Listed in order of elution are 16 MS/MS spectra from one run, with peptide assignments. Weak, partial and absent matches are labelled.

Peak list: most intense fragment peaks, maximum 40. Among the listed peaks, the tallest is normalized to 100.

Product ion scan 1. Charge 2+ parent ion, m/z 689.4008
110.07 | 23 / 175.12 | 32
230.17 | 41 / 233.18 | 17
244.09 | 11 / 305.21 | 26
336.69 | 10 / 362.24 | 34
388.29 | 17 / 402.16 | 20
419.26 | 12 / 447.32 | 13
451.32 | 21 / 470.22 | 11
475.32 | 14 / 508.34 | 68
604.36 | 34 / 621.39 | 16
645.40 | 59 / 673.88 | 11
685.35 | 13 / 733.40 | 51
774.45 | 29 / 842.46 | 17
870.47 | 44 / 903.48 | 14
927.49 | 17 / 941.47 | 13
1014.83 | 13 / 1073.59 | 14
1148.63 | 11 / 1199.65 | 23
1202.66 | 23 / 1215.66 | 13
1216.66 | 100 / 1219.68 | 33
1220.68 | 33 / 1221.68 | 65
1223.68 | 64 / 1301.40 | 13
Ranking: none found
Measured neutral mass: 1376.787 Da

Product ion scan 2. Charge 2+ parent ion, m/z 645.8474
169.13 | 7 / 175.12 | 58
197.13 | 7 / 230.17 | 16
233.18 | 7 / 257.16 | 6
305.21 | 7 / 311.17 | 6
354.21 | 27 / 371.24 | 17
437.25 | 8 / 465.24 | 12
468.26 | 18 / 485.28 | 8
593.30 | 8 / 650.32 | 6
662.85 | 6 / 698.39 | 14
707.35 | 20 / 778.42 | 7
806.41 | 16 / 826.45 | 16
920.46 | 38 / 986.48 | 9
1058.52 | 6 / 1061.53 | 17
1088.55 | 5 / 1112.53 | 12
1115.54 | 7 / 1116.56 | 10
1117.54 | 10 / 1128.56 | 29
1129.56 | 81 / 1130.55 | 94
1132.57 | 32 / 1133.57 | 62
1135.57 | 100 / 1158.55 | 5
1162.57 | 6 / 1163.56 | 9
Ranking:
  [TMTpro]-C[Carbamidomethyl]QGGVNPVR (confidence 99%)
Formula: C47[13C]7H92N16[15N]2O16S
Calculated mass: 1289.6835 Da
Explained intensity: 35%
Bonds covered: 7 of 8
Measured neutral mass: 1289.680 Da
Fragment matches: 175.12 -> y1, 371.24 -> y3, 485.28 -> y4, 698.39 -> y7, 826.45 -> y8, 465.24 -> b1, 593.30 -> b2, 650.32 -> b3, 707.35 -> b4, 806.41 -> b5, 920.46 -> b6, 257.16 -> y2-NH3, 354.21 -> y3-NH3, 468.26 -> y4-NH3, 437.25 -> a1, 778.42 -> a5, 311.17 -> VNP internal, 305.21 -> tag ion

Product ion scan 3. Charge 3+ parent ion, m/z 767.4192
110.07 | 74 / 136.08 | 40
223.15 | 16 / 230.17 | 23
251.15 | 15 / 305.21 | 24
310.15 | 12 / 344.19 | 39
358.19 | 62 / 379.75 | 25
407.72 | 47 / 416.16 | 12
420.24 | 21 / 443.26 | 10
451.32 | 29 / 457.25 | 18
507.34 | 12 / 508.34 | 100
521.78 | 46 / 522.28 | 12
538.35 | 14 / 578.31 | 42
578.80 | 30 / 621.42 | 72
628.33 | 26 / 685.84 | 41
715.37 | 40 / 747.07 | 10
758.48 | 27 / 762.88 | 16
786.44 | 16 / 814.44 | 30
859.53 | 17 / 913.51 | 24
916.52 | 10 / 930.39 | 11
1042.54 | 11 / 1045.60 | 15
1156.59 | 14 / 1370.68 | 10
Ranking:
  [TMTpro]-DGTHVVENVDATHIGK[TMTpro] (confidence 99%)
Formula: C87[13C]14H164N24[15N]4O32
Calculated mass: 2299.2418 Da
Explained intensity: 83%
Bonds covered: 14 of 15
Measured neutral mass: 2299.236 Da
Fragment matches: 451.32 -> y1, 508.34 -> y2, 621.42 -> y3, 758.48 -> y4, 379.75 -> y4^2+, 859.53 -> y5, 1045.60 -> y7, 420.24 -> b1, 578.31 -> b3, 715.37 -> b4, 358.19 -> b4^2+, 814.44 -> b5, 407.72 -> b5^2+, 913.51 -> b6, 457.25 -> b6^2+, 1042.54 -> b7, 521.78 -> b7^2+, 1156.59 -> b8, 578.80 -> b8^2+, 628.33 -> b9^2+, 1370.68 -> b10, 685.84 -> b10^2+, 762.88 -> b12-H2O^2+, 786.44 -> a5, 223.15 -> HI-CO internal, 251.15 -> HI internal, 310.15 -> ATH internal, 110.07 -> imm(H), 305.21 -> tag ion

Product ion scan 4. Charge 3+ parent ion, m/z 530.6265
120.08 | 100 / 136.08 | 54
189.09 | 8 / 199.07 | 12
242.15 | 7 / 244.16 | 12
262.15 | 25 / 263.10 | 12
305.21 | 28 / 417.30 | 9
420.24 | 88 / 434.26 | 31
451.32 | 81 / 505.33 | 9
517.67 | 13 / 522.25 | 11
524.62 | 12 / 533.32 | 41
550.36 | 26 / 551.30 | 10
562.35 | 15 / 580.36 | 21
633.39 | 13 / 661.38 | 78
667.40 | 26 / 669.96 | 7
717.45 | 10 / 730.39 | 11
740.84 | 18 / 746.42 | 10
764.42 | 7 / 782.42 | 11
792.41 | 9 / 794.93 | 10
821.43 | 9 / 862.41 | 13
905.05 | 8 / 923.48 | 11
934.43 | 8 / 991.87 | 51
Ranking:
  [TMTpro]-DIQFDSEK[TMTpro] (confidence 99%)
Formula: C58[13C]14H114N12[15N]4O23
Calculated mass: 1588.8594 Da
Explained intensity: 60%
Bonds covered: 7 of 7
Measured neutral mass: 1588.858 Da
Fragment matches: 451.32 -> y1, 580.36 -> y2, 667.40 -> y3, 782.42 -> y4, 420.24 -> b1, 533.32 -> b2, 661.38 -> b3, 923.48 -> b5, 562.35 -> y2-H2O, 764.42 -> y4-H2O, 505.33 -> a2, 633.39 -> a3, 524.62 -> precursor-H2O^3+, 242.15 -> IQ internal, 263.10 -> FD internal, 120.08 -> imm(F), 305.21 -> tag ion

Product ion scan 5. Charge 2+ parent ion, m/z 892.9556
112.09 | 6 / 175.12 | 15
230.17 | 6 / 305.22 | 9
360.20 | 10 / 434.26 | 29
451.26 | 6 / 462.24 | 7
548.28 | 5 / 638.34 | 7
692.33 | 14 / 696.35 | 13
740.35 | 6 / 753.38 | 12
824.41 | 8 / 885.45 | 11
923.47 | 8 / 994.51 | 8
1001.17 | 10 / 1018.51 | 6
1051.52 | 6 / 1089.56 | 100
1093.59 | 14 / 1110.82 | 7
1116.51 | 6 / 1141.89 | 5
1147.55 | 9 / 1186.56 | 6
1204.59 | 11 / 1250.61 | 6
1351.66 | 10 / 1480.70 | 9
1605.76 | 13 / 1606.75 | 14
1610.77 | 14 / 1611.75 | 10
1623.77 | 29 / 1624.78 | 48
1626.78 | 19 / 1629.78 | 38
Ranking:
  [TMTpro]-EFDGIGAVSGGGATSR (confidence 99%)
Formula: C69[13C]7H122N20[15N]2O27
Calculated mass: 1783.9025 Da
Explained intensity: 47%
Bonds covered: 10 of 15
Measured neutral mass: 1783.897 Da
Fragment matches: 175.12 -> y1, 548.28 -> y6, 692.33 -> y8, 1089.56 -> y13, 1204.59 -> y14, 434.26 -> b1, 696.35 -> b3, 753.38 -> b4, 923.47 -> b6, 994.51 -> b7, 1093.59 -> b8, 1351.66 -> b12, 1610.77 -> b15, 1186.56 -> y14-H2O, 112.09 -> imm(R-NH3)

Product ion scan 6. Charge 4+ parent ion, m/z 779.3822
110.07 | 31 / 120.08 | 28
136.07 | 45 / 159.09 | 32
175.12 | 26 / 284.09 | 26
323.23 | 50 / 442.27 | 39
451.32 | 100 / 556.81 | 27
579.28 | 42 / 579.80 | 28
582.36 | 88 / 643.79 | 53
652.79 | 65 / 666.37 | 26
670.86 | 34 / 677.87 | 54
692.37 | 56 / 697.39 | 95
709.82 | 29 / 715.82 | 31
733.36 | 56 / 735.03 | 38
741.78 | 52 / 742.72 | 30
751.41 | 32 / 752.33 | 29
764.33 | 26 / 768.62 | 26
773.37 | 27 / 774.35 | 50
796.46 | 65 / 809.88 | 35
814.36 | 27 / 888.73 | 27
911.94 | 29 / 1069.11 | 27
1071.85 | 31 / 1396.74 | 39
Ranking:
  [TMTpro]-HTQENC[Carbamidomethyl]ETWGVNGETGTLVDMK[TMTpro] (confidence 90%)
Formula: C119[13C]14H210N32[15N]4O45S2
Calculated mass: 3113.5043 Da
Explained intensity: 41%
Bonds covered: 8 of 21
Measured neutral mass: 3113.500 Da
Fragment matches: 451.32 -> y1, 582.36 -> y2, 697.39 -> y3, 796.46 -> y4, 677.87 -> y10^2+, 442.27 -> b1, 652.79 -> b8^2+, 774.35 -> b10^2+, 643.79 -> b8-H2O^2+, 110.07 -> imm(H), 159.09 -> imm(W)

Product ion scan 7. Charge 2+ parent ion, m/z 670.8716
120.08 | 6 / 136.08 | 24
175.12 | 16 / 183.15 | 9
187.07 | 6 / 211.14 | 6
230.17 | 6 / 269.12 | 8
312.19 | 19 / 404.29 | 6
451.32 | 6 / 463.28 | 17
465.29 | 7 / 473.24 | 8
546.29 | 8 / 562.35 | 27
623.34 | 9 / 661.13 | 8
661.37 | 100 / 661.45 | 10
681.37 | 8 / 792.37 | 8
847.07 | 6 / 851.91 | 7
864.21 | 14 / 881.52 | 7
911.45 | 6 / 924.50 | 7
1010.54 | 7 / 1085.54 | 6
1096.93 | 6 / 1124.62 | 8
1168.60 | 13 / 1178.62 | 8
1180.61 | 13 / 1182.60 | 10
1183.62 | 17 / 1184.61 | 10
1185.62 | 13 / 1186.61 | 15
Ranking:
  [TMTpro]-LTFEELER (confidence 70%)
Measured neutral mass: 1339.729 Da
Fragment matches: 175.12 -> y1, 546.29 -> y4, 924.50 -> b5, 120.08 -> imm(F)

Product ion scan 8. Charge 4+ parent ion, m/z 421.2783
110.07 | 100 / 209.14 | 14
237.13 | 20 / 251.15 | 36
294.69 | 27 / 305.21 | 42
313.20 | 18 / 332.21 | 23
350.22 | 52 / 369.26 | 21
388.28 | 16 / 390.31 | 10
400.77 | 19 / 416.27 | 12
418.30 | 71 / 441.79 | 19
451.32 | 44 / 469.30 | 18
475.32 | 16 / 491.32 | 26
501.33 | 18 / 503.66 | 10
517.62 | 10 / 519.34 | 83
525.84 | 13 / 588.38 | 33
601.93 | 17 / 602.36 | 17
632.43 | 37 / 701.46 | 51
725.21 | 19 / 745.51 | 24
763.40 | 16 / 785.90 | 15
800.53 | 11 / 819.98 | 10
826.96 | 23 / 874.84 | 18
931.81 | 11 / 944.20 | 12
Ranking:
  [TMTpro]-LTLLHVLHK[TMTpro] (confidence 99%)
Formula: C67[13C]14H138N16[15N]4O17
Calculated mass: 1681.0900 Da
Explained intensity: 75%
Bonds covered: 8 of 8
Measured neutral mass: 1681.084 Da
Fragment matches: 451.32 -> y1, 588.38 -> y2, 294.69 -> y2^2+, 701.46 -> y3, 800.53 -> y4, 400.77 -> y4^2+, 469.30 -> y5^2+, 313.20 -> y5^3+, 525.84 -> y6^2+, 418.30 -> b1, 519.34 -> b2, 632.43 -> b3, 745.51 -> b4, 441.79 -> b5^2+, 491.32 -> b6^2+, 501.33 -> b2-H2O, 390.31 -> a1, 209.14 -> HV-CO internal, 237.13 -> HV internal, 251.15 -> LH internal, 350.22 -> LHV internal, 110.07 -> imm(H), 305.21 -> tag ion

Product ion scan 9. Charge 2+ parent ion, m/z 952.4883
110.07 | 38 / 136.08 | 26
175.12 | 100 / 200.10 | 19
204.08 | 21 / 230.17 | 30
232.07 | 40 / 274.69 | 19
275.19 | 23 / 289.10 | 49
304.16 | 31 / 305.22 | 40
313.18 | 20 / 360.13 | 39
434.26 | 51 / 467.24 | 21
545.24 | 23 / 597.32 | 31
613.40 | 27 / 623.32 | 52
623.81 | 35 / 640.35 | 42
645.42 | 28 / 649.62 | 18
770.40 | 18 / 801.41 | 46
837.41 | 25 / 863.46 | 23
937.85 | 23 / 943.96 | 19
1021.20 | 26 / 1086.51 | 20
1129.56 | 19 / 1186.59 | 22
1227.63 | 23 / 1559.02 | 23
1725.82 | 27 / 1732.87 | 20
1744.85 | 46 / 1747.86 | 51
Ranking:
  [TMTpro]-EYGFISQTLQEER (confidence 90%)
Formula: C78[13C]7H131N19[15N]2O28
Calculated mass: 1902.9648 Da
Explained intensity: 27%
Bonds covered: 5 of 12
Measured neutral mass: 1902.962 Da
Fragment matches: 175.12 -> y1, 304.16 -> y2, 434.26 -> b1, 597.32 -> b2, 801.41 -> b4, 943.96 -> precursor-NH3^2+, 136.08 -> imm(Y), 305.22 -> tag ion

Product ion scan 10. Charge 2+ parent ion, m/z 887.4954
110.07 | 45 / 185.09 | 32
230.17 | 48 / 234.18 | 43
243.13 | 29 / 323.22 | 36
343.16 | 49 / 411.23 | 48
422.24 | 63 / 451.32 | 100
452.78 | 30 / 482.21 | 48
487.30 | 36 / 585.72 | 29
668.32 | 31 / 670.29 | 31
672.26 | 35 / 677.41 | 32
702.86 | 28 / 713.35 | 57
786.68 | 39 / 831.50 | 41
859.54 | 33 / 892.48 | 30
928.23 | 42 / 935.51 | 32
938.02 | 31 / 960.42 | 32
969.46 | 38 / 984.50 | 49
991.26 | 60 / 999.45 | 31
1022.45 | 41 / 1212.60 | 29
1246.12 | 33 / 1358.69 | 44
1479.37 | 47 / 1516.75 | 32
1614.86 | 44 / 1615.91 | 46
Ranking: not identified
Measured neutral mass: 1772.976 Da

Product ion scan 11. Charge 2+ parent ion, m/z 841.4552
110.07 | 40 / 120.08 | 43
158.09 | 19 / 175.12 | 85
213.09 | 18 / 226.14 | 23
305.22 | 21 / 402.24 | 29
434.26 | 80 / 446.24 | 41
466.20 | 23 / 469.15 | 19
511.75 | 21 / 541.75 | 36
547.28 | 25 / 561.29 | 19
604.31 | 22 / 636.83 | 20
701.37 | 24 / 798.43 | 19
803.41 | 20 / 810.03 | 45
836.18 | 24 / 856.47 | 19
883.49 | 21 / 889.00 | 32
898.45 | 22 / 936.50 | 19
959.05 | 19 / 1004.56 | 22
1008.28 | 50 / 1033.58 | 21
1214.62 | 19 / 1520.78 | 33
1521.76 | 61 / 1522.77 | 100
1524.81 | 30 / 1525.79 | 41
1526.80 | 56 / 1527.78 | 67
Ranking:
  [TMTpro]-EALEGSLFEVQR (confidence 90%)
Formula: C68[13C]7H121N17[15N]2O24
Calculated mass: 1680.9007 Da
Explained intensity: 21%
Bonds covered: 4 of 11
Measured neutral mass: 1680.896 Da
Fragment matches: 175.12 -> y1, 402.24 -> y3, 434.26 -> b1, 1004.56 -> b7, 158.09 -> y1-NH3, 120.08 -> imm(F)

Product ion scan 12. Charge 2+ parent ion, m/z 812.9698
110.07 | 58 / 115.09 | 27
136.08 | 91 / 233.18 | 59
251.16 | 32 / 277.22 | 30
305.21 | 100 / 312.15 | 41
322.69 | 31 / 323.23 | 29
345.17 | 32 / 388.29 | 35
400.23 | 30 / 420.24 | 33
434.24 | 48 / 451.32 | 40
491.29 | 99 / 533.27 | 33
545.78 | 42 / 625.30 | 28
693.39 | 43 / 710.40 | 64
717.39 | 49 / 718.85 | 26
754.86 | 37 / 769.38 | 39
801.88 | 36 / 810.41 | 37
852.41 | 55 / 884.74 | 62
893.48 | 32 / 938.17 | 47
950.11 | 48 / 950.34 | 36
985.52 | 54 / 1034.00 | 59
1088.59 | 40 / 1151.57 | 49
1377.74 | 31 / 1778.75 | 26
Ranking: no peptide assigned
Measured neutral mass: 1623.925 Da

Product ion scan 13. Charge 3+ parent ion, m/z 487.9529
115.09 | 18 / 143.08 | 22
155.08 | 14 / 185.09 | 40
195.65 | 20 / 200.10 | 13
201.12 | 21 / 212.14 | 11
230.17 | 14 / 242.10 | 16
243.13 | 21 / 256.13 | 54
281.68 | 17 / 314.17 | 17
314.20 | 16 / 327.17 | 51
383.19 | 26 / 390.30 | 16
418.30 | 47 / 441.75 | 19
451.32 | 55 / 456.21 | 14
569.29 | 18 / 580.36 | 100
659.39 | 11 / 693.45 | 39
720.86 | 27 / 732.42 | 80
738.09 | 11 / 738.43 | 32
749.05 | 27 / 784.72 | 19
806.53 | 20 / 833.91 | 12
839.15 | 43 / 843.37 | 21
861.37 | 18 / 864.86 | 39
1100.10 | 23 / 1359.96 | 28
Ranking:
  [Acetyl]-AAAAELSLLEK[TMTpro] (confidence 99%)
Formula: C59[13C]7H113N13[15N]2O21
Calculated mass: 1460.8411 Da
Explained intensity: 40%
Bonds covered: 9 of 10
Measured neutral mass: 1460.837 Da
Fragment matches: 451.32 -> y1, 580.36 -> y2, 693.45 -> y3, 806.53 -> y4, 185.09 -> b2, 256.13 -> b3, 327.17 -> b4, 456.21 -> b5, 569.29 -> b6, 281.68 -> y2-H2O^2+, 314.17 -> AEL internal, 314.20 -> LSL internal

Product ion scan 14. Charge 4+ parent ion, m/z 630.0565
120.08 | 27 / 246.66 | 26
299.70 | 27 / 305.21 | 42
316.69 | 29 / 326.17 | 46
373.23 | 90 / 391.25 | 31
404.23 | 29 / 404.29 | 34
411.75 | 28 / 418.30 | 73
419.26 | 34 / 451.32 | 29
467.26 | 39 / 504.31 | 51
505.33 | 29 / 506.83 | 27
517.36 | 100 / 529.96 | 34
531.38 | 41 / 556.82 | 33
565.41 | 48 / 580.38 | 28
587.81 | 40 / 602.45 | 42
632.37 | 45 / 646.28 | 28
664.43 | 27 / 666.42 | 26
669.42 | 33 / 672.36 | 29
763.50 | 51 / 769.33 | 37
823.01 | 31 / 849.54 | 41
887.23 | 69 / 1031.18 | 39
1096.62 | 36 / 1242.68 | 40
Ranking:
  [TMTpro]-AQQLAAELEVEMMADMYNR (confidence 60%)
Measured neutral mass: 2516.197 Da
Fragment matches: 769.33 -> y6, 504.31 -> b2, 632.37 -> b3, 305.21 -> tag ion

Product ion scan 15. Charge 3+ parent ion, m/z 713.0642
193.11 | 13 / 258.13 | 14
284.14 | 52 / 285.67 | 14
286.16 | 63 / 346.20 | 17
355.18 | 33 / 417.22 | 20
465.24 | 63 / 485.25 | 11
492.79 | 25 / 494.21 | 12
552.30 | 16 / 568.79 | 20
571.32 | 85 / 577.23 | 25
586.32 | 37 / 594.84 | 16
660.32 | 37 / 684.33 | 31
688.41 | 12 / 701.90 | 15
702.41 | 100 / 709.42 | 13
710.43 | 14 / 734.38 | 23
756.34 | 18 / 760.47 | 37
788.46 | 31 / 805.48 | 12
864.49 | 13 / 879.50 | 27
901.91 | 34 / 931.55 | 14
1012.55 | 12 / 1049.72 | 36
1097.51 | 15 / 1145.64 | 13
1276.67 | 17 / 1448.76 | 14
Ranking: no confident match
Measured neutral mass: 2136.171 Da

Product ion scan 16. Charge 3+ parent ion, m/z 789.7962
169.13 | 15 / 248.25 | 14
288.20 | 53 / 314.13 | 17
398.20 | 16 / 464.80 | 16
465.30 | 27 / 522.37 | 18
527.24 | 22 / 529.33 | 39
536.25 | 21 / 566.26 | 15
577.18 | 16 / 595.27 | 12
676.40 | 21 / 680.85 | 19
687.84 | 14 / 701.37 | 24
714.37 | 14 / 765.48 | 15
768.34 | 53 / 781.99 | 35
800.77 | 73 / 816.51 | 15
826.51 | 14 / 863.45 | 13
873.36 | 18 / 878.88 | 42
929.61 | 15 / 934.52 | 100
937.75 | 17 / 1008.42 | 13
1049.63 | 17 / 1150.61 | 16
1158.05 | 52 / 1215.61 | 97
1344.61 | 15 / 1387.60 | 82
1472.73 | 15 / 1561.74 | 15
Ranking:
  [TMTpro]-GIDIIIEM[Oxidation]LANVNLSK[TMTpro] (confidence 90%)
Formula: C93[13C]14H185N21[15N]4O31S
Calculated mass: 2366.3740 Da
Explained intensity: 6%
Bonds covered: 4 of 15
Measured neutral mass: 2366.367 Da
Fragment matches: 765.48 -> y4, 1049.63 -> y7, 816.51 -> b5, 929.61 -> b6

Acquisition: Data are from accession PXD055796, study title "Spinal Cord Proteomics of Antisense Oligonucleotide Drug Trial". The sample was obtained from Homo sapiens. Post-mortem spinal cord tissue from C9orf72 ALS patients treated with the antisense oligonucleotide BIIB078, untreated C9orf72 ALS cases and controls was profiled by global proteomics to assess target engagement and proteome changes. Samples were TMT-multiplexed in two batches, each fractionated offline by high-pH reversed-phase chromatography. Conditions of this sample: run type: fraction series; material: spinal cord tissue; extract: high-pH reversed-phase peptide fraction; fraction: 62. The proteins were cleaved with trypsin. Recorded with HCD fragmentation (instrument: Orbitrap Astral).